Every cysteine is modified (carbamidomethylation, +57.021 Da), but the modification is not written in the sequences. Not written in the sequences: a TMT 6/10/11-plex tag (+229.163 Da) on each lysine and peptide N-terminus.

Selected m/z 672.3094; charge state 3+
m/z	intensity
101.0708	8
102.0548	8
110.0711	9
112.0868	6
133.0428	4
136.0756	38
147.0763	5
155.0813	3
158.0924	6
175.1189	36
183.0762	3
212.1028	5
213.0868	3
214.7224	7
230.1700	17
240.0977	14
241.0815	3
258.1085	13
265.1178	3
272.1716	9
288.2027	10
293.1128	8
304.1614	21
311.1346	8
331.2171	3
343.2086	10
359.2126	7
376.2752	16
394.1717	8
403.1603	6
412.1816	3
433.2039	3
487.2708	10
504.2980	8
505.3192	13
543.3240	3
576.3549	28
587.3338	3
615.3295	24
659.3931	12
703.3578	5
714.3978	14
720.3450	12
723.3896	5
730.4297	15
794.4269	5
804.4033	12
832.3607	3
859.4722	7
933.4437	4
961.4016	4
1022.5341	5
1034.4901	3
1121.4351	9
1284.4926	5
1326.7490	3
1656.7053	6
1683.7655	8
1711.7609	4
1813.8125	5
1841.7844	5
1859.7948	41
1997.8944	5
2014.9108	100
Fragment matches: {"175.1189": "y1", "304.1614": "y2", "433.2039": "y3", "720.3450": "y5", "1656.7053": "y12", "359.2126": "b1", "487.2708": "b2", "615.3295": "b3", "714.3978": "b4", "1711.7609": "b11", "158.0924": "y1-NH3", "832.3607": "y6-NH3", "961.4016": "y7-NH3", "1121.4351": "y8-NH3", "1284.4926": "y9-NH3", "331.2171": "a1", "587.3338": "a3", "1683.7655": "a11", "2014.9108": "parent", "101.0708": "imm. Q", "102.0548": "imm. E", "112.0868": "imm. R-NH3", "133.0428": "imm. C(cam)", "136.0756": "imm. Y", "230.1700": "tag ion"}
Likeliest peptide: EQQVYCEEMREER
Probability correct: 99%
Modified residues: only the fixed ones
Error: -1.2 ppm
Intensity explained: 52%
Species: Homo sapiens
Neutral mass: 2013.906 Da

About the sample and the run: The sample was taken from Homo sapiens. Pilot study mapping proteome and phosphoproteome changes in Barrett's esophagus lesions versus paired adjacent normal squamous tissue and biopsies from non-Barrett's patients. Two cohorts of ten biopsies each (discovery, deeply fractionated; validation, shallow) were TMT-multiplexed, with phosphopeptide enrichment. Sample conditions: material: esophageal biopsy; multiplexed: Barrett's esophagus, paired adjacent normal and non-Barrett's control biopsies. Enzymatic digestion was performed using trypsin. Spectrometer: Q Exactive HF-X. Note that fragments of known charge are reported as if singly charged.